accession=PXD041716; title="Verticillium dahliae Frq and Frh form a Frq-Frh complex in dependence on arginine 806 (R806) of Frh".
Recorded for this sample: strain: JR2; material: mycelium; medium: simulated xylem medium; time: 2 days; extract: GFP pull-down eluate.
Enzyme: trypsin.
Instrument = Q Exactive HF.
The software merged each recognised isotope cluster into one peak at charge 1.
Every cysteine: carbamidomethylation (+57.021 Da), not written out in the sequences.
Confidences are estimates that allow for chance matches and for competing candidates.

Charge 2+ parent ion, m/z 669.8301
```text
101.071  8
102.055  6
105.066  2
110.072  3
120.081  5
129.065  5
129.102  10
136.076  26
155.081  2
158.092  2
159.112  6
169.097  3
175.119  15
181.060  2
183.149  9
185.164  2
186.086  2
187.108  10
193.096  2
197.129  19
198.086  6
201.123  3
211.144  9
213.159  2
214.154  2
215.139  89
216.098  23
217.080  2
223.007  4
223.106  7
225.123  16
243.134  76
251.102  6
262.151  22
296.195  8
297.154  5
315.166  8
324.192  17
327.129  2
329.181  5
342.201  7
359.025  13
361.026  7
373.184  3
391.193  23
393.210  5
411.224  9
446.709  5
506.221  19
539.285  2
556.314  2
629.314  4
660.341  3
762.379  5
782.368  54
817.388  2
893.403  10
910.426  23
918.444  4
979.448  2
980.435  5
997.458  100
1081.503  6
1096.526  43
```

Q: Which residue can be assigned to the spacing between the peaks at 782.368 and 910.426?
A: Spacing 128.058 -> glutamine (Q), residue mass 128.059.

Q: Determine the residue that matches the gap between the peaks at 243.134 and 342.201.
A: A gap of 99.067 fits valine (V), residue mass 99.068.

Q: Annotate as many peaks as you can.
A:
mz,ion
175.12,y1 +R
262.15,y2 +S
391.19,y3 +E
506.22,y4 +D
782.37,y6 +IY
910.43,y7 +Q
997.46,y8 +S
1096.53,y9 +V
243.13,b2 +EL
342.20,b3 +V
158.09,y1-NH3
373.18,y3-H2O
893.40,y7-NH3
446.71,y7-H2O^2+
979.45,y8-H2O
980.44,y8-NH3
225.12,b2-H2O
324.19,b3-H2O
411.22,b4-H2O
539.29,b5-H2O
102.06,a1
215.14,a2
159.11,int. VS-CO
169.10,int. VS-H2O
185.16,int. LV-CO
187.11,int. VS
198.09,int. SQ-H2O
213.16,int. LV
216.10,int. SQ
217.08,int. ES
297.15,int. VSQ-H2O
315.17,int. VSQ
329.18,int. SQI
101.07,immonium Q
136.08,immonium Y

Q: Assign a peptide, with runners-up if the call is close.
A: {"ELVSQIYDESR": "99%"}

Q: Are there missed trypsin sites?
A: No, none.

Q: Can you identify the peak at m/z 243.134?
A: Identity of m/z 243.134: b2 - the first 2 residues (EL), charge 1+.

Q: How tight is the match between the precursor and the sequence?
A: theoretical_mz=669.8304; error=-0.5 ppm.